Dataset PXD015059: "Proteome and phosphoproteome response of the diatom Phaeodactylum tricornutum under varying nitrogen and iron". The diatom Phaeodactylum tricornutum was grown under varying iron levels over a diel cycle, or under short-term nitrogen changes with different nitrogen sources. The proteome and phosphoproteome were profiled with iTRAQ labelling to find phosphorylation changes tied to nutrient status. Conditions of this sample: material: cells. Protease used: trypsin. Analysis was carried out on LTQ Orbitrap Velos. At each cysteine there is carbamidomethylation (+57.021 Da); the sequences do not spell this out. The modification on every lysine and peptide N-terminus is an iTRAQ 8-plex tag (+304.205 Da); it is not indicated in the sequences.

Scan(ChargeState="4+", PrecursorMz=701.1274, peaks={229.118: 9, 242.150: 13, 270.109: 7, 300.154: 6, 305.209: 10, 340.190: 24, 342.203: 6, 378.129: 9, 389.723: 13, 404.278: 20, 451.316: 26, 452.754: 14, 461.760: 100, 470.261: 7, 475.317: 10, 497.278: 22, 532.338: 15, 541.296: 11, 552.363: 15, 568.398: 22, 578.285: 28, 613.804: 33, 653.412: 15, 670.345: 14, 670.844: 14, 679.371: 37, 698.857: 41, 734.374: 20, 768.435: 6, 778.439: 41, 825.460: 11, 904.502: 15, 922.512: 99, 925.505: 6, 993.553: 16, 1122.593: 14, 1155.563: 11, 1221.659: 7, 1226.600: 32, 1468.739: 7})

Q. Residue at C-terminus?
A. Lysine (K).

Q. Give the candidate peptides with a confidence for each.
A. VAGM(ox)VFDDALGAIVEAPGDTTK
Certainty: 0.99

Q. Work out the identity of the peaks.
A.
- 229.118: internal VE
- 242.150: internal ALG
- 270.109: internal PGD
- 300.154: internal DAL
- 305.209: cleaved tag
- 342.203: internal IVE
- 378.129: internal FDD
- 404.278: b1
- 451.316: y1
- 452.754: y6-H2O++
- 461.760: y6++
- 475.317: b2
- 497.278: y7++
- 532.338: b3
- 552.363: y2
- 653.412: y3
- 679.371: b4
- 768.435: y4
- 778.439: b5
- 825.460: y5
- 904.502: y6-H2O
- 922.512: y6
- 925.505: b6
- 993.553: y7
- 1122.593: y8
- 1155.563: b8
- 1221.659: y9
- 1226.600: b9

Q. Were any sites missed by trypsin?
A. Missed sites: 0.

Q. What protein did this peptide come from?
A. PDZ domain-containing protein (PHATRDRAFT_39961, B7GA35), residues 148 to 169.